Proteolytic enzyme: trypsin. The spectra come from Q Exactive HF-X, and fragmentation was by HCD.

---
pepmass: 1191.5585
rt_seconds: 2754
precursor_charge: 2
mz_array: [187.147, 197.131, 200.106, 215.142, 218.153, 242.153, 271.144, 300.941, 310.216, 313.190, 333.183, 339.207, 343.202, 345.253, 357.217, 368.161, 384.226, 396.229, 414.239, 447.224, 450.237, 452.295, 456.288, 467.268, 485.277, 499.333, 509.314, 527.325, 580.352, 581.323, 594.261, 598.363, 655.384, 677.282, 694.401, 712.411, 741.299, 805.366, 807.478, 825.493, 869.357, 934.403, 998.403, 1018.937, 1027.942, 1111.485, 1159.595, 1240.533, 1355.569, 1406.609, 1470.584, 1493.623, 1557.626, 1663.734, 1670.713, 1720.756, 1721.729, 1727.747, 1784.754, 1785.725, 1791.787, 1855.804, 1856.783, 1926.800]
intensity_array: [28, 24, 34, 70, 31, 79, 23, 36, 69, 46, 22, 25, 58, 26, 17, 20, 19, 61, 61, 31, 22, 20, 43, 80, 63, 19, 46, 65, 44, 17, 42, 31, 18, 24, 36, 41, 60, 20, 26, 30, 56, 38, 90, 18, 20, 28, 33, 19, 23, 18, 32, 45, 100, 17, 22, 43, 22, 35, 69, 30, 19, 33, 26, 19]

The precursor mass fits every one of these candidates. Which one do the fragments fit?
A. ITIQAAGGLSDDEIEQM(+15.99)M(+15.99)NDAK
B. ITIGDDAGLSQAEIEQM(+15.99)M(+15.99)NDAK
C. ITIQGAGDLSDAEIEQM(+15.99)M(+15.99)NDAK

Option: A; peptide: ITIQAAGGLSDDEIEQM(+15.99)M(+15.99)NDAK. b and y ions with a match: 23 for A, 11 for B and 13 for C.

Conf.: almost certain
Explained peaks: [(187.147, "a2"), (197.131, "b2-H2O"), (200.106, "int(QA)"), (215.142, "b2"), (218.153, "y2"), (242.153, "int(IQ)"), (271.144, "int(QAA)"), (310.216, "b3-H2O"), (313.190, "int(IQA)"), (333.183, "y3"), (343.202, "int(TIQ)"), (384.226, "int(IQAA)"), (414.239, "int(TIQA)"), (447.224, "y4"), (456.288, "b4"), (499.333, "a5"), (509.314, "b5-H2O"), (527.325, "b5"), (580.352, "b6-H2O"), (594.261, "y5"), (598.363, "b6"), (655.384, "b7"), (694.401, "b8-H2O"), (712.411, "b8"), (741.299, "y6"), (805.366, "y7-CH4SO"), (807.478, "b9-H2O"), (825.493, "b9"), (869.357, "y7"), (934.403, "y8-CH4SO"), (998.403, "y8"), (1018.937, "y19-H2O(2+)"), (1027.942, "y19(2+)"), (1111.485, "y9"), (1240.533, "y10"), (1355.569, "y11"), (1470.584, "y12"), (1493.623, "y13-CH4SO"), (1557.626, "y13"), (1663.734, "y15-CH4SO"), (1670.713, "y14"), (1720.756, "y16-CH4SO"), (1727.747, "y15"), (1784.754, "y16"), (1791.787, "y17-CH4SO"), (1855.804, "y17")]